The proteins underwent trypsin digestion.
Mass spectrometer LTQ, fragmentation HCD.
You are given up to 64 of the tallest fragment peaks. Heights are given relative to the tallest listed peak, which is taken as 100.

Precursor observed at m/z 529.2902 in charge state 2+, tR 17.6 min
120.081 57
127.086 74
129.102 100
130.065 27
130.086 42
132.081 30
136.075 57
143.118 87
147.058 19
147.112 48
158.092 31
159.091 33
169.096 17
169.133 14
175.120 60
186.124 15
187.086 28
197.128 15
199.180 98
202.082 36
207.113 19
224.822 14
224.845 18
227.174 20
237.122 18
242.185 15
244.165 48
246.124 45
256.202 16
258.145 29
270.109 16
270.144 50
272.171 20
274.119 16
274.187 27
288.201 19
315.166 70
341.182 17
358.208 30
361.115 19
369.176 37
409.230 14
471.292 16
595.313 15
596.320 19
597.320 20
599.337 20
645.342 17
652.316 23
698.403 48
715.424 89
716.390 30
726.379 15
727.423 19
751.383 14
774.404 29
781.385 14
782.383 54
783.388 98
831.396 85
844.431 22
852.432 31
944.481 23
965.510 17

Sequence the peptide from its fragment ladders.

The precursor appears at m/z 529.2902 with charge 2+; its neutral mass is 1056.566 Da.

The y ions, taken from the C-terminus, build up from water plus a proton (19.018):
y1 147.112: +128.094 = K
y2 244.165: +97.053 = P
y3 358.208: +114.043 = N
y4 471.292: +113.084 = L/I
y 645.342: +174.050 = tentatively S + S
y 716.390: +71.048 = A
y 944.481: +228.091 = a gap consistent with M + P, or N + N
What remains between the final y ion and the whole peptide (MH+)? 113.09 = L/I

These singly charged ions give only part of the sequence: L[228.091]A[174.050]LNPK. Each L may be isoleucine.

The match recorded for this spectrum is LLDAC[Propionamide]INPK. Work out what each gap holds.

228.091: LD, 228.111 by calculation
174.050: C[Propionamide], 174.046 by calculation
Whole peptide: calculated 1056.564 Da, measured 1056.566.

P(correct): 85%
Fragment matches: {"y1-18": 129.102, "y1-17": 130.086, "y1": 147.112, "a2": 199.180, "b2": 227.174, "y2": 244.165, "y3-17": 341.182, "y3": 358.208, "int DAC[Propionamide]": 361.115, "y4": 471.292, "y5": 645.342, "y6": 716.390, "y7": 831.396, "y8": 944.481}